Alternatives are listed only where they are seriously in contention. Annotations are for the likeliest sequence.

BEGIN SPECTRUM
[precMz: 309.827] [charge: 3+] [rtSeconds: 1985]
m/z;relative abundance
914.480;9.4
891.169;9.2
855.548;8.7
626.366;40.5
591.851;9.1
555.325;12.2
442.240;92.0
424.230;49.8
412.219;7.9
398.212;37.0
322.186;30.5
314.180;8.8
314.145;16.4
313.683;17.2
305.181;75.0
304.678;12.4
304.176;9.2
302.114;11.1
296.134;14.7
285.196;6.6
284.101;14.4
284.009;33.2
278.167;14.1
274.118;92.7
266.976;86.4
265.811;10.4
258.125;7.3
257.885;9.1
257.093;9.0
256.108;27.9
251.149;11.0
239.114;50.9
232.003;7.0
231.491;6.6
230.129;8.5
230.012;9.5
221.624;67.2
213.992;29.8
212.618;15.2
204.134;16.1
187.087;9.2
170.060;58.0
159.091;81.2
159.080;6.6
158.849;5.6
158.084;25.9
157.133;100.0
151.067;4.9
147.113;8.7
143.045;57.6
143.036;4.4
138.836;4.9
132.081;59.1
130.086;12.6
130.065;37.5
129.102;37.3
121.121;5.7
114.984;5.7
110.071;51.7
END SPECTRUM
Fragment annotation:
mz,ion
147.113,y1
204.134,y2
305.181,y3
442.240,y4
221.624,y4^2
555.325,y5
278.167,y5^2
626.366,y6
313.683,y6^2
302.114,b2
129.102,y1-H2O
130.086,y1-NH3
424.230,y4-H2O
212.618,y4-H2O^2
304.678,y6-H2O^2
398.212,y7-NH3^2
284.101,b2-H2O
274.118,a2
230.129,internal WA-CO
239.114,internal HT
251.149,internal IH
258.125,internal WA
296.134,internal HTG
322.186,internal AIH
110.071,imm(H)
159.091,imm(W)
Sequence: N[+0.9840]WAIHTGK
Estimated probability: 0.99
Other possibilities: n/a
Mods: deamidation on N1
Calculated mass: 926.4610 Da
Backbone bonds with an ion: 6 of 7
From protein: Interferon regulatory factor 2 (IRF2, P14316)
Order not shown by the fragments: N1-W2

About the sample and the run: The sample originates from Homo sapiens. The protease used was trypsin. MS2 fragmentation method: HCD.